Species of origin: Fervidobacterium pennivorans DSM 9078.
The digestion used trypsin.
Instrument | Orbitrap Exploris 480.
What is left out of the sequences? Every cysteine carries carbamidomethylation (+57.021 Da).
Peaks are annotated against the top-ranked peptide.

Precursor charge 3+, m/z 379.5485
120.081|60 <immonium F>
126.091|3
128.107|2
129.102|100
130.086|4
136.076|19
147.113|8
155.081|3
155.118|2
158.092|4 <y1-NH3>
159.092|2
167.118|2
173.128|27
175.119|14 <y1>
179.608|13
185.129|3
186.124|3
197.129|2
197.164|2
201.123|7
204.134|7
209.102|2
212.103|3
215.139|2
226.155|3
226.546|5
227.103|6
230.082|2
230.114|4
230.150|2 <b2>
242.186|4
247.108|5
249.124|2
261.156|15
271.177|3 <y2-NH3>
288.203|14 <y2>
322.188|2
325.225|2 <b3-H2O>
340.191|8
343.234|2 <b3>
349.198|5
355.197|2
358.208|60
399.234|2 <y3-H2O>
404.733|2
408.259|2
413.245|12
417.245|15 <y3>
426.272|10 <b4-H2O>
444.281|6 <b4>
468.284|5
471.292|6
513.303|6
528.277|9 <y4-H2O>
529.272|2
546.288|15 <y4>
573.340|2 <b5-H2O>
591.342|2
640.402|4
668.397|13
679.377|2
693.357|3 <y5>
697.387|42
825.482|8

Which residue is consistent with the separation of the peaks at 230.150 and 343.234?
The gap is 113.084, which matches leucine or isoleucine (L/I), residue mass 113.084.

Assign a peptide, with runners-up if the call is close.
KTLTFEELR, 99%